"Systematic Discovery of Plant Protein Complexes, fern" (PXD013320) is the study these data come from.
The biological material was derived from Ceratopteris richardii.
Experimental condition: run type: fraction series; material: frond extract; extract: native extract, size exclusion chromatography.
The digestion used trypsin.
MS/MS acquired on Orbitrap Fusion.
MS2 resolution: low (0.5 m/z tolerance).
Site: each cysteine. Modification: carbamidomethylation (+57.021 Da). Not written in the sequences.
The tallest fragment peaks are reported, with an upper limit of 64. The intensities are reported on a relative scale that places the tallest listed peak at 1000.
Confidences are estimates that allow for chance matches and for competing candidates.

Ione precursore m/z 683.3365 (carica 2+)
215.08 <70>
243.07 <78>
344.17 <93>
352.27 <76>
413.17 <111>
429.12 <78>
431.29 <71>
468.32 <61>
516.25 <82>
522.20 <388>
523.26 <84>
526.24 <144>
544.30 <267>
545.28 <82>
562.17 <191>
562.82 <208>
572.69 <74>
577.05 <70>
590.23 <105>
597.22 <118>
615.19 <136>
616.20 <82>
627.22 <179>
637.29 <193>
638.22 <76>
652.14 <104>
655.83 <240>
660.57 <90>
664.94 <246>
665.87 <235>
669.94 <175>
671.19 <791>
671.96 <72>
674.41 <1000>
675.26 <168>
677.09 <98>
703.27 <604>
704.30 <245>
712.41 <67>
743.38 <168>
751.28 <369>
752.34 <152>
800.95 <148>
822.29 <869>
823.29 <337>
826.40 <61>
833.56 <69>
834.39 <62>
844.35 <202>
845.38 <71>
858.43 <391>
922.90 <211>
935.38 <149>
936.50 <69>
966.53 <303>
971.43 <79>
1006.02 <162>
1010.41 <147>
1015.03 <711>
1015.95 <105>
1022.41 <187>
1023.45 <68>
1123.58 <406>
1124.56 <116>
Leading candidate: IETSLANDPYSR (high)
PTMs: none; Calculated mass: 1364.6572 Da; Precursor mass error: +0.9 ppm; Source protein: Pullulanase (KP509_33G061600, A0A8T2QRH3); Residues: 399-410; Taxon: Ceratopteris richardii
Ion assignments: 674.41 precursor-H2O 2+ | 822.29 y7 | 1123.58 y10 | 522.20 y4 | 751.28 y6 | 823.29 y7 isotope | 544.30 b5 | 844.35 b8 | 637.29 y5 | 562.17 y10 2+ | 1022.41 y9 | 752.34 y6 isotope | 935.38 y8 | 526.24 b5-H2O | 615.19 b6 | 597.22 b6-H2O | 1124.56 y10 isotope | 413.17 b4-H2O | 344.17 b3 | 523.26 y4 isotope | 516.25 a5 | 545.28 b5 isotope | 243.07 b2 | 638.22 y5 isotope | 845.38 b8 isotope | 431.29 b4 | 215.08 a2 | 936.50 y8 isotope | 1023.45 y9 isotope | 712.41 b7-NH3 | 468.32 y8 2+ | 826.40 b8-H2O